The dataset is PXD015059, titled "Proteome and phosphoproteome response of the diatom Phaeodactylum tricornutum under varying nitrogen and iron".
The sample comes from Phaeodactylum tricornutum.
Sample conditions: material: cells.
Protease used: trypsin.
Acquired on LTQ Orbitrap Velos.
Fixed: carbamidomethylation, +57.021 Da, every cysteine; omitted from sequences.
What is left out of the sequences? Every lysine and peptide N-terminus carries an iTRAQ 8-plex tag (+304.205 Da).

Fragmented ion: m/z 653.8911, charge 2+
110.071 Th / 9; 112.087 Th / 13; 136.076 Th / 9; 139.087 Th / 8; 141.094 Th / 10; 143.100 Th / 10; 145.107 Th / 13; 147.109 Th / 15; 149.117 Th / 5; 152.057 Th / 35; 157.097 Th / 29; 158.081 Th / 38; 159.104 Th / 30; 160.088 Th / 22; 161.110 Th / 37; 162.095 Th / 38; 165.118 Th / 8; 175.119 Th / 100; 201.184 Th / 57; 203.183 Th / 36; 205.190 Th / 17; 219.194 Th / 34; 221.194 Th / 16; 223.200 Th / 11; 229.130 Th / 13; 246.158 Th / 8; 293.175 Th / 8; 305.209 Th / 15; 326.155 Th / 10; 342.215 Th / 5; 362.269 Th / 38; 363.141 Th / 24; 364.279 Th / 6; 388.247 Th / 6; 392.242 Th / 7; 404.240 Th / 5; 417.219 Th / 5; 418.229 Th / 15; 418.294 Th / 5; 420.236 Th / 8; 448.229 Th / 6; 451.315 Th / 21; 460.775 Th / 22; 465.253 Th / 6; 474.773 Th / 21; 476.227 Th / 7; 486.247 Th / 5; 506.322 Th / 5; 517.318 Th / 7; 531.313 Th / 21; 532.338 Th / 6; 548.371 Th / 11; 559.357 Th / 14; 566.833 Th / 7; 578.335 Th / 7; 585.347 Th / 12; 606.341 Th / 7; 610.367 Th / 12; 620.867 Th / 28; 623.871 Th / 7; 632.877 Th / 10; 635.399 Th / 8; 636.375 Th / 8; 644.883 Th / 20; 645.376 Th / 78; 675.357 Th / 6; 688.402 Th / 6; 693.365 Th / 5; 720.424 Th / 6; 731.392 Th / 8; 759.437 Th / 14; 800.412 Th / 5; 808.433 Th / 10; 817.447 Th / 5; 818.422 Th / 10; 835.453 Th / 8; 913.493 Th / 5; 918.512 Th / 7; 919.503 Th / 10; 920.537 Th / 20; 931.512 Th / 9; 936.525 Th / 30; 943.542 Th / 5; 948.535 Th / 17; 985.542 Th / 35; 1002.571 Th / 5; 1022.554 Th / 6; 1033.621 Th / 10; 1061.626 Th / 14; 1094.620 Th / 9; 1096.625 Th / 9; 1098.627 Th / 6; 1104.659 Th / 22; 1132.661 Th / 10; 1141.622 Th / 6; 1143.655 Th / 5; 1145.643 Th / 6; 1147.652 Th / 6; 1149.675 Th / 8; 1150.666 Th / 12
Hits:
1. SRAESLLAR - 99%
Mods: only the fixed ones
Chemical formula: C48[13C]7H99N18[15N]O17
Precursor error: +0.4 ppm
Share of listed intensity explained: 30%
Observed mass: 1305.768 Da
Order not fixed by the main ion series: none
Matched peaks: 112.087 = R-NH3 immonium; 175.119 = y1; 229.130 = y2-NH3; 246.158 = y2; 342.215 = y3-NH3; 392.242 = b1; 418.229 = b5^2; 474.773 = b6^2; 531.313 = b7^2; 559.357 = y5; 566.833 = b8^2; 644.883 = precursor-H2O^2; 645.376 = precursor-NH3^2; 688.402 = y6; 731.392 = b4-NH3; 759.437 = y7; 817.447 = b5-H2O; 818.422 = b5-NH3; 835.453 = b5; 931.512 = b6-NH3; 948.535 = b6; 1061.626 = b7; 1104.659 = a8; 1132.661 = b8